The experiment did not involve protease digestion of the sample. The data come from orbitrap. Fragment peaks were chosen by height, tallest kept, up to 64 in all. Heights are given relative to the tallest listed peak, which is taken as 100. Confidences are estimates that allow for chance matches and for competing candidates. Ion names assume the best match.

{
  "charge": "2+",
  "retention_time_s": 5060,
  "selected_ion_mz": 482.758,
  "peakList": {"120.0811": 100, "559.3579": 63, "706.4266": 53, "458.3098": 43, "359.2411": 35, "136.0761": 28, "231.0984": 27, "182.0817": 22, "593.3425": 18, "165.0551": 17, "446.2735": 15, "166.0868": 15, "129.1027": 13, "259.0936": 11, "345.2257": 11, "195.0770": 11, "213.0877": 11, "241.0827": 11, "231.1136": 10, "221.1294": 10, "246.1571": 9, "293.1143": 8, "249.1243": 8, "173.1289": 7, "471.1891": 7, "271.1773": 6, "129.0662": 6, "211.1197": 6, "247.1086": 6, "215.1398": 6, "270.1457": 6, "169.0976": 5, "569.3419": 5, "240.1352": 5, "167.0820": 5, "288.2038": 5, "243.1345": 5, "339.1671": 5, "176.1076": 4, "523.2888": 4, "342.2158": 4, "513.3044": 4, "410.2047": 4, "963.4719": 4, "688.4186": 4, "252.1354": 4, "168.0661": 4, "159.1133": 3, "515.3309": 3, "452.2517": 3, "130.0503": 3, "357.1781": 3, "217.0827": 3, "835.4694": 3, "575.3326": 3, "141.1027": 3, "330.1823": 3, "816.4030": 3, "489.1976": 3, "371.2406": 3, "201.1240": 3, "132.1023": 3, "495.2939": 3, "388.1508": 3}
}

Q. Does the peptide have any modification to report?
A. None to report.

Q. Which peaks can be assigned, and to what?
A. imm. F = 120.0811, y1 = 132.1023, internal-TV-CO = 173.1289, internal-TV = 201.1240, internal-FT-CO = 221.1294, a2 = 231.0984, internal-FT-H2O = 231.1136, b2-H2O = 241.0827, internal-FT = 249.1243, b2 = 259.0936, y2-NH3 = 271.1773, y2 = 288.2038, y3-NH3 = 342.2158, y3 = 359.2411, b3-H2O = 388.1508, y4 = 458.3098, b4-H2O = 489.1976, y5 = 559.3579, y6-H2O = 688.4186, y6 = 706.4266, y7 = 835.4694

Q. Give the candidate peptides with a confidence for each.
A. EEFTVARL
How sure: 99%
Alternative assignments: -

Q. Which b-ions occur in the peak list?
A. b2.

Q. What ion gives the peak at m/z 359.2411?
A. The ion y3 gives the peak at m/z 359.2411; it corresponds to the last 3 residues (ARL), charge 1+.

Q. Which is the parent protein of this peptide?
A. Kinesin-1 heavy chain (KIF5B, P33176), residues 585 to 592; the same sequence is also encoded elsewhere (other genes: 1).